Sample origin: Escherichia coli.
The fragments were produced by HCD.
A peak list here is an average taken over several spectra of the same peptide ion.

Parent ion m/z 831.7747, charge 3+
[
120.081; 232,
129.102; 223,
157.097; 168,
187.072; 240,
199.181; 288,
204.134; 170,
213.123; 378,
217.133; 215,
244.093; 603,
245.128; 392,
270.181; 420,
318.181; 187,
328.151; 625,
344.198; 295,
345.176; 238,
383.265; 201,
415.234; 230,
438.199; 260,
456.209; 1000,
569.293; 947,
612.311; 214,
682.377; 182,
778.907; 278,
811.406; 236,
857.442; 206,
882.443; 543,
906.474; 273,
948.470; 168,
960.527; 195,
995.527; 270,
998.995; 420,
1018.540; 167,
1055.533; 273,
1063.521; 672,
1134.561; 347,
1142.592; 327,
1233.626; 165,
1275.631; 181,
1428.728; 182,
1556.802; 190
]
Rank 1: [Formyl]-IADQLIVGGGIANTFIAAQGHDVGK - 99%
Elemental formula: C110H177N31O35; Monoisotopic mass: 2492.3023 Da; Explained intensity: 60%; Order taken from the database: I1-A2, V7-I11, A12-T14, A18-Q19, G20-V23, G24-K25
Ion assignments:
120.081,immonium F
129.102,y1-H2O
157.097,int VG
187.072,int AD
204.134,y2
213.123,b2
244.093,int DQ
270.181,int IVG
328.151,b3
383.265,int LIVG
438.199,b4-H2O
456.209,b4
569.293,b5
612.311,y6
682.377,b6
811.406,y8
882.443,y9
906.474,y19 2+
995.527,y10
1142.592,y11
1428.728,y14